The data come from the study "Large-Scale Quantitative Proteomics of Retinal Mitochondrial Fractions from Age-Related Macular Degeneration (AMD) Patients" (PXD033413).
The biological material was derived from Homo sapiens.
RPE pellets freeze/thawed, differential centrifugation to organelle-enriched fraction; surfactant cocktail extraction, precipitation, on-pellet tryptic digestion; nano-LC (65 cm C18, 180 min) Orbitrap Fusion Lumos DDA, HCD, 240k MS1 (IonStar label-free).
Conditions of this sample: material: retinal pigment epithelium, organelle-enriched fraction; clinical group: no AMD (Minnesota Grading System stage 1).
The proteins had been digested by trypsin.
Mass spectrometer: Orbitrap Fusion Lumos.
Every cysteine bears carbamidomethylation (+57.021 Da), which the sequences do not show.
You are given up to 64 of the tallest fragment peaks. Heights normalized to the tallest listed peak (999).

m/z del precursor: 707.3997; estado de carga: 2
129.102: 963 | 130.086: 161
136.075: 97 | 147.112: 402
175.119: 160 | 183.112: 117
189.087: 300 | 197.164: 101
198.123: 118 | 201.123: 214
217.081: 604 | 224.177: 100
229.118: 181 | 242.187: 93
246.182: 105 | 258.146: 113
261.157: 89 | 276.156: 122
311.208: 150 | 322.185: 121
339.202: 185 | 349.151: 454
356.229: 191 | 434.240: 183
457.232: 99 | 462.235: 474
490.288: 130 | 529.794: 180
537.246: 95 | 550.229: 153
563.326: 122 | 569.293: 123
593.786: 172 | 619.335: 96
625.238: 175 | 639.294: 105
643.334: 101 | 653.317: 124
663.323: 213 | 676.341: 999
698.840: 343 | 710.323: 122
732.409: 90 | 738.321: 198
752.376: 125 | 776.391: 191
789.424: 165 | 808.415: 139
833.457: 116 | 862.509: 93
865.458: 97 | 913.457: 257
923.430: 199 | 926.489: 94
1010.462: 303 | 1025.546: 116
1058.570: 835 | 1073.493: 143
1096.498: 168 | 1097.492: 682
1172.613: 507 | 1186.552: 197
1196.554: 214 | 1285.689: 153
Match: KINPQTLETLEK
Match probability: 0.99
Monoisotopic mass: 1412.7875 Da | Precursor error: -1.9 ppm | Matched intensity: 34% | Backbone bonds with an ion: 10 of 11 | Taxon: Homo sapiens | Order not fixed by the main ion series: P4-Q5
Peak assignments: 129.10: y1-H2O, 130.09: y1-NH3, 147.11: y1, 224.18: b2-H2O, 242.19: b2, 258.15: y2-H2O, 276.16: y2, 339.20: b3-NH3, 356.23: b3, 490.29: y4, 529.79: y9²⁺, 563.33: b5-H2O, 569.29: internal-PQTLE, 619.34: y5, 732.41: y6, 833.46: y7, 1025.55: b9, 1058.57: y9, 1172.61: y10, 1285.69: y11
Further peaks fit a co-eluting peptide: EVLCHLIECNK, 2+, precursor 707.84. Ions: 229.12: b2, 261.16: y2, 550.23: y4, 639.29: b5, 752.38: b6, 776.39: y6, 865.46: b7, 913.46: y7